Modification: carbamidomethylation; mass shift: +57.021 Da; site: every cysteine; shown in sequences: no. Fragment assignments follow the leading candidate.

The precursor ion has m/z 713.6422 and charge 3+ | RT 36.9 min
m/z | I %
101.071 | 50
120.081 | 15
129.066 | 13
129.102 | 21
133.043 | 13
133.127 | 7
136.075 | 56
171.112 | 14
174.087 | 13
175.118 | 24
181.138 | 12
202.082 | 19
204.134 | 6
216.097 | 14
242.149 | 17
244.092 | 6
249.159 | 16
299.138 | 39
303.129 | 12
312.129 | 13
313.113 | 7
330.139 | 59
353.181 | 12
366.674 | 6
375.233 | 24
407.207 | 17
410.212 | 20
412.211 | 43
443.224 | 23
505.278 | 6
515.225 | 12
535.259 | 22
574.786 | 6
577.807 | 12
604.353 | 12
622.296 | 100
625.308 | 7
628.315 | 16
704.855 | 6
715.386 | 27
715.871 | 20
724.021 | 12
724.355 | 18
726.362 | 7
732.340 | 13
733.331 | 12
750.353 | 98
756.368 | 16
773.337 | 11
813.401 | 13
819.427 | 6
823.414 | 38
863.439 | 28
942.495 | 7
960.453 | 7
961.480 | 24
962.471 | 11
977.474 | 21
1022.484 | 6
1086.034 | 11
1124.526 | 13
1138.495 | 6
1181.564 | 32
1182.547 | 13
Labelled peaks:
* 175.118 = y(1)
* 375.233 = y(3)
* 535.259 = y(4)
* 622.296 = y(5)
* 750.353 = y(6)
* 863.439 = y(7)
* 977.474 = y(8)
* 202.082 = b(2)
* 330.139 = b(3)
* 443.224 = b(4)
* 773.337 = b(7)
* 732.340 = y(6)-H2O
* 733.331 = y(6)-NH3
* 366.674 = y(6)-H2O++
* 960.453 = y(8)-NH3
* 312.129 = b(3)-H2O
* 313.113 = b(3)-NH3
* 174.087 = a(2)
* 101.071 = imm. Q
* 133.043 = imm. C(cam)
Peptide candidates:
  NSQISNENDCNLQSCSLR (confidence 0.99)
Modifications: only the fixed ones | Molecular formula: C81H135N29O35S2 | Precursor error: -3.2 ppm | Backbone bonds with an ion: 11 of 17 | Neutral mass: 2137.905 Da | Residues the ladder does not order: N1-S2, S5-E7, N8-C10, S16-L17

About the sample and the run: The sample originates from Homo sapiens. Digest: trypsin. Fragmentation was done with HCD.